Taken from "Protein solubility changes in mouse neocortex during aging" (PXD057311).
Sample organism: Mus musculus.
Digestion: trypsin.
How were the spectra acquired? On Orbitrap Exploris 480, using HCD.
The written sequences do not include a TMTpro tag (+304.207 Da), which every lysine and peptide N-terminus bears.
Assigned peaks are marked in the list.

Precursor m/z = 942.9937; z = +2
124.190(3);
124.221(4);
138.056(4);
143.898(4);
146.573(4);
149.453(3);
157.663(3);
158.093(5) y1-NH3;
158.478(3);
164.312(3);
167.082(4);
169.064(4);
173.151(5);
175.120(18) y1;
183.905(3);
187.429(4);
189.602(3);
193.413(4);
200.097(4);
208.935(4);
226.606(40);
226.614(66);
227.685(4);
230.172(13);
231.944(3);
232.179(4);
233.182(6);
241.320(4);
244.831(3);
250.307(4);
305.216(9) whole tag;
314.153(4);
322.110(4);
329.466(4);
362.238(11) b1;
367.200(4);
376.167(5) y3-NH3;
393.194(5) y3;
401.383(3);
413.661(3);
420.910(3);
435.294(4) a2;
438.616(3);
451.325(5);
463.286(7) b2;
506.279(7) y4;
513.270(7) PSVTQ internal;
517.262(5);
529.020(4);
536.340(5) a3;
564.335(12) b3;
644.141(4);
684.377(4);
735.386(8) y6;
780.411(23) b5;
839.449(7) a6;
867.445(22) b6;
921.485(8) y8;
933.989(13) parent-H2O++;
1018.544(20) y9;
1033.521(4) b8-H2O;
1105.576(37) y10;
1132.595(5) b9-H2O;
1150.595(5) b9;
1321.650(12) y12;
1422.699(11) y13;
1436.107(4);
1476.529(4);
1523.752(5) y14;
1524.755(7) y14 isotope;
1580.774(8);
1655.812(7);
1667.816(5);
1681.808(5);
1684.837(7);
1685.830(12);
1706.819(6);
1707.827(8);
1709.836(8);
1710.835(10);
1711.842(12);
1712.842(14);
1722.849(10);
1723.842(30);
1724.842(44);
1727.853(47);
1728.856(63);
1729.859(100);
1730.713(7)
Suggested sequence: GTTSESPSVTQLSMR [99%]
Modifications: only the fixed ones
Elemental formula: C71[13C]7H134N20[15N]2O29S
Theoretical neutral mass: 1883.9583 Da
Cleavages seen: 10 of 14
Protein's organism: Mus musculus
Order not shown by the fragments: S4-E5, S8-V9, T10-Q11, S13-M14